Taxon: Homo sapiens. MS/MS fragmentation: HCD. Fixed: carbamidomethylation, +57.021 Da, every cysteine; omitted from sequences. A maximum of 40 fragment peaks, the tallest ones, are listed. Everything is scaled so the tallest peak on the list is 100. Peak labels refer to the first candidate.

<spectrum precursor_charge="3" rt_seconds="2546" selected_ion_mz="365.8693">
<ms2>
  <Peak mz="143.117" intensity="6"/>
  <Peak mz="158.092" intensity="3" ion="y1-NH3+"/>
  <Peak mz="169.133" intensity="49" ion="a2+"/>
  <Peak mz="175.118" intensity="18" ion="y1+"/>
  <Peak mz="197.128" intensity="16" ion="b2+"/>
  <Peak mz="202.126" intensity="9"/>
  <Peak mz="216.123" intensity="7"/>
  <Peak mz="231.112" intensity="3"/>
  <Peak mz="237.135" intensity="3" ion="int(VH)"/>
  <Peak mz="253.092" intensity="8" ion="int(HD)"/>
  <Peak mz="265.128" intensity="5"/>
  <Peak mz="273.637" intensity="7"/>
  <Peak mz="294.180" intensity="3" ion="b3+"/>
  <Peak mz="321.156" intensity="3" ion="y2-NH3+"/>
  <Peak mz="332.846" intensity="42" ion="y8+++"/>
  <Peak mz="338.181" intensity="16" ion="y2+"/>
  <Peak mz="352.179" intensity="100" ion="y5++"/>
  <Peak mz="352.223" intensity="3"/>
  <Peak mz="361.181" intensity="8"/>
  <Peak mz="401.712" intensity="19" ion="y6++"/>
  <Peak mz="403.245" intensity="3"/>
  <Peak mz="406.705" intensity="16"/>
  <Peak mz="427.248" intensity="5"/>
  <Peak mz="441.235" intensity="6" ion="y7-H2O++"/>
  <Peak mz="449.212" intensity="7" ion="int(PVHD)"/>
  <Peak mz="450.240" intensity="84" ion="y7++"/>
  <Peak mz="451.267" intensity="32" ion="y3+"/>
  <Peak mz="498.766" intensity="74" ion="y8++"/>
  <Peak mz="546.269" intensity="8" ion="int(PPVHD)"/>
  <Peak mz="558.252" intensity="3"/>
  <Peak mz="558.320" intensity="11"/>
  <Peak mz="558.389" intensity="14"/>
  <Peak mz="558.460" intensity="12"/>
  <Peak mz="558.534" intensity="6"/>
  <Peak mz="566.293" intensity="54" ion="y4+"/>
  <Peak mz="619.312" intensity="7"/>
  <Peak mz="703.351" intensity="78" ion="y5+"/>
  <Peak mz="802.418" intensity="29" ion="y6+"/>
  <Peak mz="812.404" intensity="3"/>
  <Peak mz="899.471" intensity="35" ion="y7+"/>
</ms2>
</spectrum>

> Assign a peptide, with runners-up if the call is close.
VPPVHDIYR
Confidence: very high, 99%